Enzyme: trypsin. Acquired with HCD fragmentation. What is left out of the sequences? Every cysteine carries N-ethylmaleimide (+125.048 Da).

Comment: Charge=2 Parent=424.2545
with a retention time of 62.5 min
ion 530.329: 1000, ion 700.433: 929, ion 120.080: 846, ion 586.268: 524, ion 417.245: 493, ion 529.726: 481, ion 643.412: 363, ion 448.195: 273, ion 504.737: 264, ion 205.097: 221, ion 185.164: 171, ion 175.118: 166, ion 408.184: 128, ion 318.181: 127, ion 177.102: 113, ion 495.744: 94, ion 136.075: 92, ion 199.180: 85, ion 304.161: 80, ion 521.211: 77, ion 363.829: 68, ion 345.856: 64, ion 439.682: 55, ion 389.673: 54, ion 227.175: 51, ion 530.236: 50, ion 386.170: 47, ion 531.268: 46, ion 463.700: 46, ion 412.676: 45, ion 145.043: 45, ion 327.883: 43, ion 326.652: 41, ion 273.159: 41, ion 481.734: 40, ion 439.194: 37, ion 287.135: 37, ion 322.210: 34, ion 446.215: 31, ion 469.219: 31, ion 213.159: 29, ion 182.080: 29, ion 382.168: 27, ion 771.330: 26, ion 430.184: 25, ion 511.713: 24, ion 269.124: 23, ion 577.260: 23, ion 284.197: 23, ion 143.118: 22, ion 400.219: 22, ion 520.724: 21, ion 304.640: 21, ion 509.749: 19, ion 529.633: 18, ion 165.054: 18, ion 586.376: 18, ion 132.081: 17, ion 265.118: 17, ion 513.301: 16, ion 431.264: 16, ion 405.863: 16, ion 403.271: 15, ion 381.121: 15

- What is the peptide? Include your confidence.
  FGILLER
Reliability: secure

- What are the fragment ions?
  175.12 -> y(1)+ | 304.16 -> y(2)+ | 417.25 -> y(3)+ | 530.33 -> y(4)+ | 643.41 -> y(5)+ | 322.21 -> y(5)++ | 700.43 -> y(6)+ | 205.10 -> b(2)+ | 318.18 -> b(3)+ | 431.26 -> b(4)+ | 287.14 -> y(2)-NH3+ | 400.22 -> y(3)-NH3+ | 513.30 -> y(4)-NH3+ | 177.10 -> a(2)+ | 403.27 -> a(4)+ | 199.18 -> internal-IL-CO | 227.18 -> internal-IL | 284.20 -> internal-GIL | 120.08 -> immonium F

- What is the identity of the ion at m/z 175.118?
  m/z 175.118 is due to y(1)+, that is, the last residue (R), charge 1+.

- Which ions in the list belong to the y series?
  y1, y2, y3, y4, y5 and y6.

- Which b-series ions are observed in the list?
  b2, b3 and b4.

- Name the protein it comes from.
  Clathrin heavy chain (FGENESH: predicted gene_5.177, A0A0K3CHW1, Rhodotorula toruloides), residues 430 to 436 (shared; other genes: 2).